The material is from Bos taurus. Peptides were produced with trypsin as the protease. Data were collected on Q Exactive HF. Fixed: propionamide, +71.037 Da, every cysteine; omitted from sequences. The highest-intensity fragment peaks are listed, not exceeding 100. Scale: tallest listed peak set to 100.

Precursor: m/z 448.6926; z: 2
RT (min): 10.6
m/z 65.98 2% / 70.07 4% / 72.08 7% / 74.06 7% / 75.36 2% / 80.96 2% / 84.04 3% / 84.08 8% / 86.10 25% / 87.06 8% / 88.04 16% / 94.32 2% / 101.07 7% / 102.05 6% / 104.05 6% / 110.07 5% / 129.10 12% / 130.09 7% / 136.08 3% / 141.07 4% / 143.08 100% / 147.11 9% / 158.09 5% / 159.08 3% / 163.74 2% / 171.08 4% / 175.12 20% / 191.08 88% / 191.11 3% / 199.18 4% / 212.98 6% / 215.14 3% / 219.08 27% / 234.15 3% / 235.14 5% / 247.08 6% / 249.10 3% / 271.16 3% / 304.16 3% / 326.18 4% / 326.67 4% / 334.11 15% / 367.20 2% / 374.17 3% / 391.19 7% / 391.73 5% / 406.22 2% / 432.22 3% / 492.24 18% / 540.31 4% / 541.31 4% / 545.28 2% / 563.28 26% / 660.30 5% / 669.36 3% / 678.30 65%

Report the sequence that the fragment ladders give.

Taking the precursor at m/z 448.6926 with its charge of 2+, we get a neutral mass of 895.371 Da.

Beginning at water plus a proton (19.018), read the y ions from the C-terminus:
y1 175.12: +156.10 = R
y2 304.16: +129.04 = E
y3 391.19: +87.03 = S
y4 492.24: +101.05 = T
y5 563.28: +71.04 = A
y6 678.30: +115.02 = D
Last y ion to MH+: 218.08 = a mass that would fit A + M(+15.99), or M + S

Reading the b ions from the N-terminus, with a proton (1.007) as the start:
b2 219.08: +218.07 = a mass that would fit A + M(+15.99), or M + S
b3 334.11: +115.03 = D

Result: (218.07 Da)DATSER, incomplete where a mass is shown.

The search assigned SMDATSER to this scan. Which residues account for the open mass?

The gap of 218.07 is SM, calculated 218.073.
Total: 895.371 Da calculated, 895.371 Da from the precursor.

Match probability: 0.99
Annotation: y1 +R (175.12), y2 +E (304.16), y3 +S (391.19), y4 +T (492.24), y5 +A (563.28), y6 +D (678.30), b2 +SM (219.08), b3 +D (334.11), y1-NH3 (158.09), y3-NH3 (374.17), y6-H2O (660.30), a2 (191.08), internal-MD (247.08), immonium T (74.06), immonium E-H2O (84.04), immonium D (88.04), immonium E (102.05), immonium M (104.05)